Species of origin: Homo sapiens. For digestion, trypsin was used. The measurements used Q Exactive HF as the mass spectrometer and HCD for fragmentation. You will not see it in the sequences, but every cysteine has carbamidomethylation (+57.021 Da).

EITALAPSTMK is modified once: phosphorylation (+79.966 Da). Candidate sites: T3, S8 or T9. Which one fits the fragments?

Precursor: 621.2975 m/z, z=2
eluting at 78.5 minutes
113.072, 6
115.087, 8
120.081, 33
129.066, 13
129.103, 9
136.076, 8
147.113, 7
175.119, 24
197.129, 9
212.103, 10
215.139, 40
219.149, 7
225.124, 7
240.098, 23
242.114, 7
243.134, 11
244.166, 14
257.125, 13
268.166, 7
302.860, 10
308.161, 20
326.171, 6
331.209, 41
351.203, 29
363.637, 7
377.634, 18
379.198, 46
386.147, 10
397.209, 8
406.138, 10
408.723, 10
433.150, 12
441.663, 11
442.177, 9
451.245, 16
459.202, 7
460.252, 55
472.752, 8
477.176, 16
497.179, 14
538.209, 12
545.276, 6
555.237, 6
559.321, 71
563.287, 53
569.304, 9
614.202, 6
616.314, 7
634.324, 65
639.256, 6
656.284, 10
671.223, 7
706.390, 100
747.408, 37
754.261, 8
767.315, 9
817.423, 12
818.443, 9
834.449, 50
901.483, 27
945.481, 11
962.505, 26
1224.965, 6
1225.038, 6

The residue carrying it is T3: EIT(ph)ALAPSTMK. Ion(s) y5 at 563.287, y6 at 634.324 and y7 at 747.408: match for T3, no match for S8. Fits T3, not T9: y3 at 379.198, y5 at 563.287 and y6 at 634.324.

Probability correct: 0.99
Peaks accounted for:
y1-H2O	129.103
y1	147.113
a2	215.139
b2-H2O	225.124
b2	243.134
b3-H3PO4	326.171
y3	379.198
b4-H3PO4	397.209
b3-H2O	406.138
y9-H3PO4 2+	451.245
b4-H2O	477.176
y5-H2O	545.276
y5	563.287
y6-H2O	616.314
y6	634.324
y7	747.408
y8	818.443
y9-H3PO4	901.483